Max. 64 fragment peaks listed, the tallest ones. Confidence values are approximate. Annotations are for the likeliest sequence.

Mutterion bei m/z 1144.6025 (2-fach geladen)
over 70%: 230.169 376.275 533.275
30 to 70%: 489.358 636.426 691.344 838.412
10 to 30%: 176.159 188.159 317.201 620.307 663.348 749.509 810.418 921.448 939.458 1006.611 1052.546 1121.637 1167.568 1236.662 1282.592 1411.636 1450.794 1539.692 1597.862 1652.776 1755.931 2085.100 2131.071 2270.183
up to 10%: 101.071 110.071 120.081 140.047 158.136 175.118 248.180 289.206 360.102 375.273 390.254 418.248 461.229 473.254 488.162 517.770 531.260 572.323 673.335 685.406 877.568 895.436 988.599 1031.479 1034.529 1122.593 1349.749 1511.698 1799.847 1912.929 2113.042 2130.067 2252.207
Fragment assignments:
  376.275 y1 +K(tmt)
  489.358 y2 +L
  636.426 y3 +F
  749.509 y4 +I
  877.568 y5 +Q
  1006.611 y6 +E
  1121.637 y7 +D
  1236.662 y8 +D
  1349.749 y9 +I
  1450.794 y10 +T
  1597.862 y11 +F
  1755.931 y13 +SA
  317.201 b1 +(tmt)-S
  418.248 b2 +T
  533.275 b3 +D
  620.307 b4 +S
  691.344 b5 +A
  838.412 b6 +F
  939.458 b7 +T
  1052.546 b8 +I
  1167.568 b9 +D
  1282.592 b10 +D
  1411.636 b11 +E
  1539.692 b12 +Q
  1652.776 b13 +I
  1799.847 b14 +F
  1912.929 b15 +L
  988.599 y6-H2O
  673.335 b5-H2O
  921.448 b7-H2O
  1034.529 b8-H2O
  289.206 a1
  390.254 a2
  663.348 a5
  810.418 a6
  1511.698 a12
  360.102 int. DDE
  488.162 int. DDEQ
  101.071 Q immonium
  120.081 F immonium
  230.169 whole tag
Matches:
* (tmt)-STDSAFTIDDEQIFLK(tmt) (99%)
Calculated monoisotopic mass: 2287.1989 Da
Share of listed intensity explained: 83%
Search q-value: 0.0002
Organism: Nematostella vectensis

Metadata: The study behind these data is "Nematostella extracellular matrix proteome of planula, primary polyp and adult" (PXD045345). Species: Nematostella vectensis. Proteolysis: trypsin. Instrument | Q Exactive.